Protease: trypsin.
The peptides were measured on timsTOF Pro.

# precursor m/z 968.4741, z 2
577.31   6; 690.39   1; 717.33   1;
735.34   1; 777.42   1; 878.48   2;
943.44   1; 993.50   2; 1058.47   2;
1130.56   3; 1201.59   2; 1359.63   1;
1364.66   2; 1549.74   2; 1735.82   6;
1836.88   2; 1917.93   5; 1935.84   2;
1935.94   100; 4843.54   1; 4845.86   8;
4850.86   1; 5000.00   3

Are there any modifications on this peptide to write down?
None to report.

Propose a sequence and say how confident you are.
VTWGQYAHDTSLPSFAR 99%

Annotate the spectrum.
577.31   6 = y5; 690.39   1 = y6; 717.33   1 = b6-H2O;
735.34   1 = b6; 777.42   1 = y7; 878.48   2 = y8;
943.44   1 = b8; 993.50   2 = y9; 1058.47   2 = b9;
1130.56   3 = y10; 1201.59   2 = y11; 1359.63   1 = b12;
1364.66   2 = y12; 1549.74   2 = y14; 1735.82   6 = y15;
1836.88   2 = y16; 1917.93   5 = n/a; 1935.84   2 = n/a;
1935.94   100 = prec; 4843.54   1 = n/a; 4845.86   8 = n/a;
4850.86   1 = n/a; 5000.00   3 = n/a

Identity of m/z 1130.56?
m/z 1130.56 is identified as y10, representing the last 10 residues (HDTSLPSFAR), charge 1+.